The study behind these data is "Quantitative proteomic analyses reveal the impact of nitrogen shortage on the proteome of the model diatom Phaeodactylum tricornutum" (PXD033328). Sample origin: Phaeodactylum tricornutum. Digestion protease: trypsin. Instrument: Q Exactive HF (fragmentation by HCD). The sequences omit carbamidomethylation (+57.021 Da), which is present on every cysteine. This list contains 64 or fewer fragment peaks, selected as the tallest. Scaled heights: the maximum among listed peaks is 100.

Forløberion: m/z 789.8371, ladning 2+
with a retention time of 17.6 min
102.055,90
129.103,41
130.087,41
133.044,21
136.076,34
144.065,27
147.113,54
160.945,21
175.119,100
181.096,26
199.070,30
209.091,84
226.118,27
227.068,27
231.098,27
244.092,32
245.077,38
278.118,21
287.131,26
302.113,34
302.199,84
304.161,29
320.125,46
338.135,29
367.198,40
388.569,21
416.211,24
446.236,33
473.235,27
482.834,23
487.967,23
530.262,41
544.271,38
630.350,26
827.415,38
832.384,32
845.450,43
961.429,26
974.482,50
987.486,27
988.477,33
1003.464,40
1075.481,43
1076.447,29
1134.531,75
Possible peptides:
  EDEACENTAIAAER, 99%
Modified residues: only the fixed ones
Theoretical neutral mass: 1577.6628 Da
Matched intensity: 32%
Protein: ENTH domain-containing protein (PTTT1_LOCUS24079, A0A8J9S9L4)
Neutral mass: 1577.660 Da
Residues the ladder does not order: E1-D2, E3-A4, N7-T8, A9-I10
Annotation:
ion	m/z
a(1)	102.06
immonium C(cam)	133.04
y(1)	175.12
b(2)-H2O	227.07
b(2)	245.08
y(2)-NH3	287.13
y(2)	304.16
y(4)	446.24
y(6)	630.35
y(8)	845.45
y(9)	974.48
y(10)	1134.53